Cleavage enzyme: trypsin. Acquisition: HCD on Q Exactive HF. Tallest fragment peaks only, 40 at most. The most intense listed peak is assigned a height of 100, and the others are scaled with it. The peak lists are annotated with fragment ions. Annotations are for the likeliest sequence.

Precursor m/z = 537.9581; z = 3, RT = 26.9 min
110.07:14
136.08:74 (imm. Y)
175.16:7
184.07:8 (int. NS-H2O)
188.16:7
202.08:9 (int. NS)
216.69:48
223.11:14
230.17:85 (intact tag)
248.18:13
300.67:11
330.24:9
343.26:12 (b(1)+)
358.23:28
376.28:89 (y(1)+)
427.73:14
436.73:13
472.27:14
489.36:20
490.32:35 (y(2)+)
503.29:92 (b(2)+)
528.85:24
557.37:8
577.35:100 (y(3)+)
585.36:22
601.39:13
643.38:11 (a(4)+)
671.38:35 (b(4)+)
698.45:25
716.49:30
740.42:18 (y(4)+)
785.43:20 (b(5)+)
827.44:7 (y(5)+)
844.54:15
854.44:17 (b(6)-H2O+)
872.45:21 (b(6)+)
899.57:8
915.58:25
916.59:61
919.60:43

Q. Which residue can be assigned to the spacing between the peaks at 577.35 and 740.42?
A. The interval measures 163.07 and matches tyrosine (Y), residue mass 163.06.

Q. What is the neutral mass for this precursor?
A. Mass (neutral) 1610.852 Da, computed as (m/z − 1.00728) × 3.

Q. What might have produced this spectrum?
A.
1. (tmt)-LC(cam)PANSYSNK(tmt) - 0.99

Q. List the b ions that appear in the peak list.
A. b1, b2, b4, b5 and b6.

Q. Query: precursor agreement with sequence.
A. Calculated m/z 537.9570 implies an error of +2.0 ppm.

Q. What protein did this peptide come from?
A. Endosome-lysosome associated apoptosis and autophagy regulator 1 (Elapor1, F1MAB2), residues 294 to 303; the same sequence is also encoded elsewhere (other genes: 1).